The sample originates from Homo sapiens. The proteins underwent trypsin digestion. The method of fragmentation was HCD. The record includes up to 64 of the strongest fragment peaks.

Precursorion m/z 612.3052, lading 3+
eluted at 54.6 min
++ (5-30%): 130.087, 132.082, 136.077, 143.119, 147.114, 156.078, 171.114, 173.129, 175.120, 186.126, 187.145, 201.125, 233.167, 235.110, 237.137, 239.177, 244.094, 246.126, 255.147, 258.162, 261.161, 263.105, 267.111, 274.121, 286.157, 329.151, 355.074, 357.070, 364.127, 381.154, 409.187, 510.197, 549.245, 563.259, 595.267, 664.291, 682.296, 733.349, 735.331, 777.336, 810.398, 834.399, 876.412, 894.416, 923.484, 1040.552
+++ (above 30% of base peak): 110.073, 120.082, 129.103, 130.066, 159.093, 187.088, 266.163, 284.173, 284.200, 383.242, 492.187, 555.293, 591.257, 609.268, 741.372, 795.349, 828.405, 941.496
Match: (+42.01)-SHDQVWVLSWGDVHK
Probability correct: 99%
PTMs: acetylation on the N-terminus; Formula: C84H119N23O24; Calculated monoisotopic mass: 1833.8798 Da; Matched intensity: 66%; Backbone bonds with an ion: 11 of 14; Protein: Follistatin-related protein 4 (FSTL4, Q6MZW2); Observed mass: 1833.894 Da
Matched peaks: 110.073 (imm(H)), 129.103 (y1-H2O), 130.087 (y1-NH3), 147.114 (y1), 159.093 (imm(W)), 173.129 (internal-LS-CO), 201.125 (internal-LS), 237.137 (internal-VH), 244.094 (internal-DQ), 246.126 (internal-SW-CO), 258.162 (internal-VW-CO), 266.163 (y2-H2O), 267.111 (b2), 274.121 (internal-SW), 284.173 (y2), 286.157 (internal-VW), 364.127 (b3-H2O), 381.154 (internal-HDQ), 383.242 (y3), 409.187 (internal-GDVH), 492.187 (b4-H2O), 510.197 (b4), 555.293 (y5), 591.257 (b5-H2O), 609.268 (b5), 741.372 (y6), 777.336 (b6-H2O), 795.349 (b6), 810.398 (y7-H2O), 828.405 (y7), 876.412 (b7-H2O), 894.416 (b7), 923.484 (y8-H2O), 941.496 (y8), 1040.552 (y9)